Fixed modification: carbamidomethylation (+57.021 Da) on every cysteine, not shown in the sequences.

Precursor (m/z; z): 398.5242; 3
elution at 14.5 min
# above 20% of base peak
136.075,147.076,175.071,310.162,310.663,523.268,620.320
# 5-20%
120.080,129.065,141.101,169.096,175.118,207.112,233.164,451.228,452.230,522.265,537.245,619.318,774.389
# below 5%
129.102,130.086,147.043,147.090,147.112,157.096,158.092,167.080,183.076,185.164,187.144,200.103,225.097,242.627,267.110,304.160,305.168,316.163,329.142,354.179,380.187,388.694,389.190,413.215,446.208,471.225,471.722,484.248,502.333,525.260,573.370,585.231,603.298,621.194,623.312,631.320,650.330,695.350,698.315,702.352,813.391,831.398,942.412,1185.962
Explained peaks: 147.112: y1 +K, 413.215: y3 +HE, 207.112: y3^2+, 484.248: y4 +A, 242.627: y4^2+, 631.320: y5 +F, 316.163: y5^2+, 702.352: y6 +A, 831.398: y7 +E, 129.102: y1-18, 130.086: y1-17, 813.391: y7-18, 471.225: y8-18^2+, 471.722: y8-17^2+, 120.080: imm(F), 136.075: imm(Y)
Assignment: YAQEAFAHEK
Match probability: 90%
Other possibilities: none close
Error: -0.4 ppm; Explained intensity: 16%; Precursor neutral mass: 1192.551 Da; Stretches of unproven order: Y1-Q3, H8-E9

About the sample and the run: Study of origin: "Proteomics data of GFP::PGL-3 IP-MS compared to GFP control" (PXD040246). Sample source (organism): Caenorhabditis elegans. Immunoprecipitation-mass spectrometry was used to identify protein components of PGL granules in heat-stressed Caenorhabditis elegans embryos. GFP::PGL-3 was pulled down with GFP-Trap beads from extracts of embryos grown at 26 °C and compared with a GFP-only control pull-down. Sample details: material: embryos; treatment: heat stress (26 °C); extract: GFP-Trap immunoprecipitation. Digestion of the proteins employed trypsin. Mass spectrometer: Orbitrap Exploris 480. Fragmentation method: HCD.